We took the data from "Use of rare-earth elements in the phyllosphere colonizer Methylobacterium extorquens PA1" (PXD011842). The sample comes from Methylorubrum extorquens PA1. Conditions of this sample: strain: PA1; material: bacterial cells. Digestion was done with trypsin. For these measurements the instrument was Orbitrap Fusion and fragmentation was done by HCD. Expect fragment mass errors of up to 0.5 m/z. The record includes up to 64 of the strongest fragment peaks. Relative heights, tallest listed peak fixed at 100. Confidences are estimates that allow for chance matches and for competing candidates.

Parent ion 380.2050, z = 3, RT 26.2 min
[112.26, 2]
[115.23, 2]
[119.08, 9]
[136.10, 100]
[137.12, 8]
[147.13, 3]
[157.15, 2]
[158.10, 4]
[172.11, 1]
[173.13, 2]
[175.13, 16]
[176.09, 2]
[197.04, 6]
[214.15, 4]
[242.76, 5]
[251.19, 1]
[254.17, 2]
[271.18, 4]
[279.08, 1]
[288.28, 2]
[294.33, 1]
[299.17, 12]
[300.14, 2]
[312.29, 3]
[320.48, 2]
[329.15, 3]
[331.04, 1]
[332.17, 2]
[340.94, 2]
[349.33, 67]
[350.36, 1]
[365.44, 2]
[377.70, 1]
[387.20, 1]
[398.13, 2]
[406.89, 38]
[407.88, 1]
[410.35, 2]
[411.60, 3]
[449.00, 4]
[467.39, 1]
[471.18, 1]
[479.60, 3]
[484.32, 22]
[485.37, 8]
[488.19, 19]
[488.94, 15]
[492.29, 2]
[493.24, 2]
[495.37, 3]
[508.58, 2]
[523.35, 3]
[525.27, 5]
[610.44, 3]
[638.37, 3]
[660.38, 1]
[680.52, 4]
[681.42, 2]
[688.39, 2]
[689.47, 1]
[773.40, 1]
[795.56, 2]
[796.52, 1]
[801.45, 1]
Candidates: {"YYDGRPVIR": "99%"}
Theoretical neutral mass: 1137.5931 Da
Mass error: +0.1 ppm
Matched intensity: 68%
Residues the ladder does not order: G4-R5, P6-I8
Assignments: 136.10 = Imm-Y, 158.10 = y1-NH3, 175.13 = y1, 242.76 = y4^2, 271.18 = y2-NH3, 299.17 = a2, 349.33 = y6^2, 406.89 = y7^2, 484.32 = y4, 485.37 = y4 isotope, 488.19 = y8^2